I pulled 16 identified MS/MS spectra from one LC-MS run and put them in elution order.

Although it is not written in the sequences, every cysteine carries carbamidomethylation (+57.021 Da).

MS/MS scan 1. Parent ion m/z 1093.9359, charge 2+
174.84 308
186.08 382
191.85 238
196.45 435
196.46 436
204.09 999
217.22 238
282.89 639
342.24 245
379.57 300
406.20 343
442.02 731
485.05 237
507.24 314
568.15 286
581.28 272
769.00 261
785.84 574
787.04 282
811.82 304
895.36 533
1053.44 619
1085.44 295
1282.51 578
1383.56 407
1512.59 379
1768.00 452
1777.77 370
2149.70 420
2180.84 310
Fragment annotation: 406.20 [y4], 507.24 [y5 +T], 895.36 [y9], 1053.44 [y11 +GT], 1282.51 [y14 +GGD], 1383.56 [y15 +T], 1512.59 [y16 +E], 811.82 [y17-H2O^2], 1085.44 [precursor-NH3^2]
Interpretation: VTEGCQETGGDGTGSDETGSDK (confidence 90%)
Calculated mass: 2185.8553 Da
Stretches of unproven order: V1-Q6, G9-D11, G12-T13, G14-E17, G19-K22

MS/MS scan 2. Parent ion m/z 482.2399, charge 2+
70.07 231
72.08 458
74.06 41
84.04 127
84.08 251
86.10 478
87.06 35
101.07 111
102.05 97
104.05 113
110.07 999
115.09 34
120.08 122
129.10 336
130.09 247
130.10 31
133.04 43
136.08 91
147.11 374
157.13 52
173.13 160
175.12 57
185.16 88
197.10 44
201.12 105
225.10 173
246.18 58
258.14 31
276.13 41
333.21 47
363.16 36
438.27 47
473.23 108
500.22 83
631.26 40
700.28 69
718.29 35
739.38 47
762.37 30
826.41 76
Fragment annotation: 147.11 [y1 +K], 246.18 [y2 +V], 333.21 [y3 +S], 739.38 [y6 +FQM], 826.41 [y7 +S], 225.10 [b2 +HS], 500.22 [b4 +FQ], 631.26 [b5 +M], 718.29 [b6 +S], 129.10 [y1-H2O], 130.09 [y1-NH3], 700.28 [b6-H2O], 197.10 [a2], 473.23 [precursor-H2O^2], 276.13 [int. FQ], 363.16 [int. SFQ], 72.08 [Imm-V], 84.04 [Imm-Q-NH3], 84.08 [Imm-K-NH3], 101.07 [Imm-Q], 104.05 [Imm-M], 110.07 [Imm-H], 120.08 [Imm-F]
Interpretation: HSFQMSVK (confidence 99%)
Calculated mass: 962.4644 Da
Stretches of unproven order: F3-Q4

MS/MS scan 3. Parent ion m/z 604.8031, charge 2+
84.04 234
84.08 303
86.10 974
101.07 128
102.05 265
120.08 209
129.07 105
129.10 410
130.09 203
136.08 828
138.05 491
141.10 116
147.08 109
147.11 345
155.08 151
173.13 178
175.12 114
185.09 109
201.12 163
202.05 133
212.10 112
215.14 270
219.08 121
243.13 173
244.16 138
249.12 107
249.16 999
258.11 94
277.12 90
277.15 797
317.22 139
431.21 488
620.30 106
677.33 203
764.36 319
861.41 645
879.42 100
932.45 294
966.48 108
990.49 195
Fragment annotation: 147.11 [y1 +K], 620.30 [y6], 677.33 [y7 +G], 764.36 [y8 +S], 861.41 [y9 +P], 431.21 [y9^2], 932.45 [y10 +A], 277.15 [b2 +YL], 129.10 [y1-H2O], 130.09 [y1-NH3], 249.16 [a2], 155.08 [int. GP], 185.09 [int. PS], 84.08 [Imm-K-NH3], 86.10 [Imm-L/I], 136.08 [Imm-Y]
Interpretation: YLAPSGPSGTMK (confidence 99%)
Calculated mass: 1207.5907 Da
Stretches of unproven order: Y1-L2, P7-M11

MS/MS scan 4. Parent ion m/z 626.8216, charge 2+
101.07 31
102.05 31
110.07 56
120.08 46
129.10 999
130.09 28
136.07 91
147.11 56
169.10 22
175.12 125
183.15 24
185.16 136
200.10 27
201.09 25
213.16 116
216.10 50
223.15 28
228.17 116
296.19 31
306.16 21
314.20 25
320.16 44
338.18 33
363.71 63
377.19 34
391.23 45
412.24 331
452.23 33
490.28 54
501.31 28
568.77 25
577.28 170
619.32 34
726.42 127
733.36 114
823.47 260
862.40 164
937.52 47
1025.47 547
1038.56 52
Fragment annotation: 175.12 [y1 +R], 306.16 [y2 +M], 377.19 [y3 +A], 490.28 [y4 +L], 619.32 [y5 +E], 733.36 [y6 +N], 862.40 [y7 +E], 1025.47 [y8 +Y], 577.28 [y9^2 +K], 228.17 [b2 +VK], 391.23 [b3 +Y], 568.77 [y9-NH3^2], 102.05 [Imm-E], 136.07 [Imm-Y]
Interpretation: VKYENELAMR (confidence 99%)
Calculated mass: 1251.6282 Da
Stretches of unproven order: none
Probably mixed in: VLTNPPQGAVVR (2+, m/z 625.86): 213.16 [b2], 314.20 [b3], 501.31 [y5], 726.42 [y7], 823.47 [y8], 937.52 [y9], 1038.56 [y10]

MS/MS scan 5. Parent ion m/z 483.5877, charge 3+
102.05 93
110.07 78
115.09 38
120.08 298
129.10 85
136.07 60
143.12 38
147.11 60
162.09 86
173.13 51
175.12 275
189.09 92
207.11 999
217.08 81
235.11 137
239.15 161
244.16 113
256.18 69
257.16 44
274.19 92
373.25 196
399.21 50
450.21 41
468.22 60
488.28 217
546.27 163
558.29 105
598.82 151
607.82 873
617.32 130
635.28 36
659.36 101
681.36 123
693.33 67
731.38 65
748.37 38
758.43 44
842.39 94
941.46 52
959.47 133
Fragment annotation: 175.12 [y1 +R], 274.19 [y2 +V], 373.25 [y3 +V], 488.28 [y4 +D], 617.32 [y5 +E], 959.47 [y9], 558.29 [y10^2 +R], 607.82 [y11^2 +V], 681.36 [y12^2 +F], 235.11 [b2 +SF], 731.38 [b7], 256.18 [y2-H2O], 257.16 [y2-NH3], 941.46 [y9-H2O], 598.82 [y11-H2O^2], 207.11 [a2], 102.05 [Imm-E], 120.08 [Imm-F]
Interpretation: SFVRPSGTEDVVR (confidence 99%)
Calculated mass: 1447.7419 Da
Stretches of unproven order: P5-G7

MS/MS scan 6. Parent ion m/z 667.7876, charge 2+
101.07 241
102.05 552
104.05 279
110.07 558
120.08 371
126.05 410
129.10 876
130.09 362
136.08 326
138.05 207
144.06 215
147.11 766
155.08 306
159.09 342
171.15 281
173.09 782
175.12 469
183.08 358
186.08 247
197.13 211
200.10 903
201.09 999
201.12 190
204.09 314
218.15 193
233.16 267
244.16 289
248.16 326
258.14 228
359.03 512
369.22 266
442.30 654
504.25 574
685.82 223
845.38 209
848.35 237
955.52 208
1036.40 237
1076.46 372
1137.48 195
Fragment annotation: 147.11 [y1 +K], 504.25 [y4 +PME], 848.35 [y8], 1036.40 [y10 +GM], 200.10 [b2 +AQ], 129.10 [y1-H2O], 130.09 [y1-NH3], 258.14 [y2-H2O], 183.08 [b2-NH3], 101.07 [Imm-Q], 102.05 [Imm-E], 104.05 [Imm-M]
Interpretation: AQVGMGDGDPMEK (confidence 90%)
Calculated mass: 1333.5642 Da
Stretches of unproven order: A1-Q2, G4-M5, G6-D9, P10-E12

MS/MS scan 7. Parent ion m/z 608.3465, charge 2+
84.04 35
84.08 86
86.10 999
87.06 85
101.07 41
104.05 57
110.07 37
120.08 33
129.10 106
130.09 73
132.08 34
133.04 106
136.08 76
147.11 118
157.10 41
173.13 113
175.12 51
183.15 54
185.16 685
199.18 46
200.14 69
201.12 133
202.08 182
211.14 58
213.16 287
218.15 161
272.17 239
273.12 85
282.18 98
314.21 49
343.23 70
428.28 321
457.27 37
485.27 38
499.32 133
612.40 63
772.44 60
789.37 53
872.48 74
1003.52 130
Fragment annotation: 147.11 [y1 +K], 343.23 [y3 +PV], 457.27 [y4 +N], 872.48 [y8], 1003.52 [y9 +M], 213.16 [b2 +VI], 129.10 [y1-H2O], 130.09 [y1-NH3], 185.16 [a2], 84.08 [Imm-K-NH3], 86.10 [Imm-L/I], 87.06 [Imm-N], 104.05 [Imm-M]
Interpretation: VIMSTNLNPVK (confidence 90%)
Calculated mass: 1214.6693 Da
Stretches of unproven order: V1-I2, S4-L7, P9-V10

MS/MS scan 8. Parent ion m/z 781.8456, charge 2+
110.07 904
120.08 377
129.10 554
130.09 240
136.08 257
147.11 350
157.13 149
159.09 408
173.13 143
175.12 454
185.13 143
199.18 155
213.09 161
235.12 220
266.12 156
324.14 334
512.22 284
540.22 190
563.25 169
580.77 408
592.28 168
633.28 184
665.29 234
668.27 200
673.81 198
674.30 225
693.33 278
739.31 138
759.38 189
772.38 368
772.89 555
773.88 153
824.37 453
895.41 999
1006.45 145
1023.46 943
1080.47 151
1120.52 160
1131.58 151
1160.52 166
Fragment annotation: 175.12 [y1 +R], 592.28 [y5], 693.33 [y6 +T], 824.37 [y7 +M], 895.41 [y8 +A], 1023.46 [y9 +Q], 1160.52 [y10 +H], 580.77 [y10^2], 673.81 [y11^2 +W], 540.22 [b4], 668.27 [b5 +Q], 739.31 [b6 +A], 1006.45 [y9-NH3], 665.29 [y11-NH3^2], 512.22 [a4], 266.12 [int. HQ], 324.14 [int. WH], 110.07 [Imm-H], 159.09 [Imm-W], 674.30 [y11^2 isotope]
Interpretation: TDWHQAMTGMTQR (confidence 99%)
Calculated mass: 1561.6766 Da
Stretches of unproven order: T1-D2, G9-Q12

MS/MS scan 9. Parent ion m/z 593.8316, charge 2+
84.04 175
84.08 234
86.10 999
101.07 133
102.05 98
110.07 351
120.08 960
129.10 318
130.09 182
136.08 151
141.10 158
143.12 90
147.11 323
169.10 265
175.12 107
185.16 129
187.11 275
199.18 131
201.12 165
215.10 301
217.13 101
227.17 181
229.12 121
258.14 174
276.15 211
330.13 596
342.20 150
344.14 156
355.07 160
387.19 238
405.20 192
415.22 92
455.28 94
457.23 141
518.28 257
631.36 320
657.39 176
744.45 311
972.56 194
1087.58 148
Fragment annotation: 147.11 [y1 +K], 276.15 [y2 +E], 405.20 [y3 +E], 518.28 [y4 +I], 631.36 [y5 +L], 744.45 [y6 +L], 972.56 [y8 +DL], 1087.58 [y9 +D], 215.10 [b2 +VD], 330.13 [b3 +D], 129.10 [y1-H2O], 130.09 [y1-NH3], 258.14 [y2-H2O], 387.19 [y3-H2O], 187.11 [a2], 199.18 [int. LL-CO], 201.12 [int. DL-CO], 227.17 [int. LL], 229.12 [int. DL], 342.20 [int. DLL], 344.14 [int. DDL], 455.28 [int. DLLL], 457.23 [int. DDLL], 84.04 [Imm-E-H2O], 84.08 [Imm-K-NH3], 86.10 [Imm-L/I], 102.05 [Imm-E]
Interpretation: VDDLLLIEEK (confidence 99%)
Calculated mass: 1185.6493 Da
Stretches of unproven order: none

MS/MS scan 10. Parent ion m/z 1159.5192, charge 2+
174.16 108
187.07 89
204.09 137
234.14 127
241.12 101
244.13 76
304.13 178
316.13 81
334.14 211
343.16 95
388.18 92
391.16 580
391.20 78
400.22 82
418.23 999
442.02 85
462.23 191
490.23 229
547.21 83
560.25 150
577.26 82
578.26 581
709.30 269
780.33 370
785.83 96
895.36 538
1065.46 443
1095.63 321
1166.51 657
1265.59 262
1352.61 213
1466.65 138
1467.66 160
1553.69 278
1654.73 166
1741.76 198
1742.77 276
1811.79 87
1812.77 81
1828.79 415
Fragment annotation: 234.14 [y2 +SK], 418.23 [y4 +PS], 578.26 [y5 +C], 709.30 [y6 +M], 780.33 [y7 +A], 895.36 [y8 +D], 1065.46 [y10 +GI], 1166.51 [y11 +T], 1265.59 [y12 +V], 1352.61 [y13 +S], 1466.65 [y14 +N], 1553.69 [y15 +S], 1654.73 [y16 +T], 1741.76 [y17 +S], 1828.79 [y18 +S], 187.07 [b2 +DA], 334.14 [b3 +F], 391.16 [b4 +G], 490.23 [b5 +V], 577.26 [b6 +S], 400.22 [y4-H2O], 560.25 [y5-H2O], 316.13 [b3-H2O], 462.23 [a5], 244.13 [int. GVS], 391.20 [int. FGVS], 1467.66 [y14 isotope], 1742.77 [y17 isotope]
Interpretation: DAFGVSSTSNSVTGIDAMCPSSK (confidence 99%)
Calculated mass: 2317.0202 Da
Stretches of unproven order: D1-A2, G14-I15, P20-S21, S22-K23

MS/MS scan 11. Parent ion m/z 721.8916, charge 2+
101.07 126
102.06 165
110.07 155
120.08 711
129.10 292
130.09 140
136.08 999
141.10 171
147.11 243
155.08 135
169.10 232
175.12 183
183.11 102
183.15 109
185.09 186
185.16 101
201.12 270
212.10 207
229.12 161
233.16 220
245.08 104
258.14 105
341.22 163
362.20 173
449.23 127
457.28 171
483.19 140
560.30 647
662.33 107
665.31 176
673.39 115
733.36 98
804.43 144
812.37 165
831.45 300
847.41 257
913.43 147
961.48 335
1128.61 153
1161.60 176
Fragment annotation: 175.12 [y1 +R], 961.48 [y8], 1161.60 [y10 +SI], 169.10 [b2 +AP], 141.10 [a2], 101.07 [Imm-Q]
Interpretation: APLSISQWTIGNR (confidence 90%)
Calculated mass: 1441.7678 Da
Stretches of unproven order: A1-P2, S4-I5, S6-N12
Probably mixed in: EVIDQETYDEISALPTSQK (3+, m/z 722.69): 147.11 [y1], 229.12 [b2], 362.20 [y3], 560.30 [y5], 673.39 [y6], 831.45 [y8]

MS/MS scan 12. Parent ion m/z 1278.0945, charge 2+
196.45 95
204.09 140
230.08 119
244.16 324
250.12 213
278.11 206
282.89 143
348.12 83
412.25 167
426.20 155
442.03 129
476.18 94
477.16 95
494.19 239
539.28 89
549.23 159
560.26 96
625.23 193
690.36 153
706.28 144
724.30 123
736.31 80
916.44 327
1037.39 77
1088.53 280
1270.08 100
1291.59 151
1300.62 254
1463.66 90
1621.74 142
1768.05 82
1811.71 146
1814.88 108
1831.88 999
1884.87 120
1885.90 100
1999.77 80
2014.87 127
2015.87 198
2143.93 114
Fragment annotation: 244.16 [y2 +PK], 412.25 [y4 +PA], 1088.53 [y9], 1300.62 [y11 +PD], 1621.74 [y14 +GTY], 1831.88 [y16 +PL], 916.44 [y16^2], 278.11 [b2 +NY], 494.19 [b4 +TD], 625.23 [b5 +M], 724.30 [b6 +V], 2014.87 [b17], 2143.93 [b18 +E], 476.18 [b4-H2O], 477.16 [b4-NH3], 706.28 [b6-H2O], 250.12 [a2], 348.12 [int. TDM], 2015.87 [b17 isotope]
Interpretation: NYTDMVPLGTYPDERFDEPAPK (confidence 99%)
Calculated mass: 2554.1686 Da
Stretches of unproven order: N1-Y2, T3-D4, P7-L8, G9-Y11, P12-D13, E14-D17, P19-A20, P21-K22

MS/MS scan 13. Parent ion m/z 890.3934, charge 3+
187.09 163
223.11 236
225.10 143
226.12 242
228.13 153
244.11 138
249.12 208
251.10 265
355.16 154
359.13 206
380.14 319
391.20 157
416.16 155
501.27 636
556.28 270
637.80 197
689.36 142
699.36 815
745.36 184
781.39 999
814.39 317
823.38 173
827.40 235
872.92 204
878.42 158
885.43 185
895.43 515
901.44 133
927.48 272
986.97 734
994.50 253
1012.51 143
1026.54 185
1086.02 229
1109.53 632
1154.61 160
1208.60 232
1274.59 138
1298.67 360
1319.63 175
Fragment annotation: 556.28 [y6], 781.39 [y8 +PQ], 391.20 [y8^2], 895.43 [y9 +N], 994.50 [y10 +V], 1109.53 [y11 +D], 1208.60 [y12 +V], 827.40 [y16^2], 359.13 [b3 +DGW], 416.16 [b4 +G], 878.42 [y9-NH3], 1319.63 [y13-NH3]
Interpretation: DGWGDGGNAWGLM[Oxidation]QVDVNPQGGGHTK (confidence 90%)
Calculated mass: 2668.1725 Da
Stretches of unproven order: D1-W3, D5-W10, G11-Q14, P19-Q20, G21-K26

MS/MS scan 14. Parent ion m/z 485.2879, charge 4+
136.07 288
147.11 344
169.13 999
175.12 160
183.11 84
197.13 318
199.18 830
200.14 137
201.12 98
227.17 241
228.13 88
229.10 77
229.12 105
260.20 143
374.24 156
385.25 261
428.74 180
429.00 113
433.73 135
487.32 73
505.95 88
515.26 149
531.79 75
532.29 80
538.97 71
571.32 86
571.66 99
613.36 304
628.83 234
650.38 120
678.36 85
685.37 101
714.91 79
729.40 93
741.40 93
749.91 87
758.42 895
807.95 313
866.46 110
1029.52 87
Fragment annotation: 147.11 [y1 +K], 260.20 [y2 +L], 374.24 [y3 +N], 487.32 [y4 +I], 650.38 [y5 +Y], 714.91 [y12^2], 758.42 [y13^2 +S], 505.95 [y13^3], 807.95 [y14^2 +V], 538.97 [y14^3], 571.32 [y15^3 +P], 428.74 [y15^4], 227.17 [b2 +IL], 749.91 [y13-NH3^2], 199.18 [a2], 169.13 [int. PV-CO], 197.13 [int. PV], 200.14 [int. IN-CO], 228.13 [int. IN], 136.07 [Imm-Y], 429.00 [y15^4 isotope], 571.66 [y15^3 isotope]
Interpretation: ILPVSAIRPGFHYINLK (confidence 99%)
Calculated mass: 1937.1251 Da
Stretches of unproven order: A6-H12

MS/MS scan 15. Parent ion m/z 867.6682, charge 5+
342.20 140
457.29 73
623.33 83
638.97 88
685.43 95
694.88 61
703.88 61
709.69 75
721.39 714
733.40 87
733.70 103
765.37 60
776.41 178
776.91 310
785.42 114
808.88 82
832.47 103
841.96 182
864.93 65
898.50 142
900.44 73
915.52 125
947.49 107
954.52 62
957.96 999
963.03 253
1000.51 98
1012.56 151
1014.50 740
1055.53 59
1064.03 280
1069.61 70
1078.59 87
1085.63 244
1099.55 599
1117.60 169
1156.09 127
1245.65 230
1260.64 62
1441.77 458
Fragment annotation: 457.29 [y4], 733.40 [y6 +FE], 832.47 [y7 +V], 947.49 [y8 +D], 1117.60 [y10 +GL], 1245.65 [y12 +GA], 623.33 [y12^2], 1441.77 [y14 +PV], 721.39 [y14^2], 785.42 [y15^2 +Q], 841.96 [y16^2 +I], 898.50 [y17^2 +I], 963.03 [y18^2 +E], 1012.56 [y19^2 +V], 1260.64 [b11], 864.93 [b15^2], 900.44 [b16^2 +A], 957.96 [b17^2 +D], 638.97 [b17^3], 1014.50 [b18^2 +L], 1064.03 [b19^2 +V], 709.69 [b19^3], 1099.55 [b20^2 +A], 1156.09 [b21^2 +I], 776.41 [y15-H2O^2], 776.91 [y15-NH3^2], 954.52 [y18-NH3^2], 1055.53 [b19-NH3^2], 342.20 [int. IVE]
Interpretation: FLQDRPFIAGDHMSLADLVAIVEIIQPVGAGLDVFEGRPK (confidence 90%)
Calculated mass: 4333.2933 Da
Stretches of unproven order: F1-D11, H12-L15, P27-V28, G29-A30, G31-L32, F35-E36, G37-K40

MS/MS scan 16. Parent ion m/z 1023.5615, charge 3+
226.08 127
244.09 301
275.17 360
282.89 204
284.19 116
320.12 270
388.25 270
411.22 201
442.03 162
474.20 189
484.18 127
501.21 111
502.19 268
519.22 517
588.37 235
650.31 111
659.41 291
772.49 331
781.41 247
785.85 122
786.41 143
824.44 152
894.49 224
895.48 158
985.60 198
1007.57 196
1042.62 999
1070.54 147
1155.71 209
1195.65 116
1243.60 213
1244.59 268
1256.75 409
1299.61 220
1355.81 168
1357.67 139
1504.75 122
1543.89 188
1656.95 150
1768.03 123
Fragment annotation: 275.17 [y3 +AGK], 388.25 [y4 +L], 588.37 [y6 +SI], 659.41 [y7 +A], 772.49 [y8 +L], 985.60 [y10 +NV], 1042.62 [y11 +G], 1155.71 [y12 +L], 1256.75 [y13 +T], 1355.81 [y14 +V], 1543.89 [y16 +GM], 1656.95 [y17 +L], 320.12 [b3 +GFD], 519.22 [b5 +QA], 1299.61 [b13], 501.21 [b5-H2O], 502.19 [b5-NH3], 244.09 [int. DQ], 284.19 [int. GLI], 411.22 [int. PVVD]
Interpretation: GFDQAPVVDEAGLILGMVTLGNVLASILAGK (confidence 99%)
Calculated mass: 3067.6628 Da
Stretches of unproven order: G1-D3, Q4-A5, P6-L13, G16-M17, N22-V23, S26-I27, A29-K31

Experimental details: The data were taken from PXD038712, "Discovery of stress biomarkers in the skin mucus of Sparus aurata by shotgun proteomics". Derived from Sparus aurata. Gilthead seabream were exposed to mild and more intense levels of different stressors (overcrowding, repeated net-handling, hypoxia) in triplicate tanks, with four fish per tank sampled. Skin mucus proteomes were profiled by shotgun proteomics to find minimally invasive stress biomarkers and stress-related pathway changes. The sample: material: skin mucus; treatment: hypoxia. Proteolysis was carried out with trypsin. Measured on Q Exactive.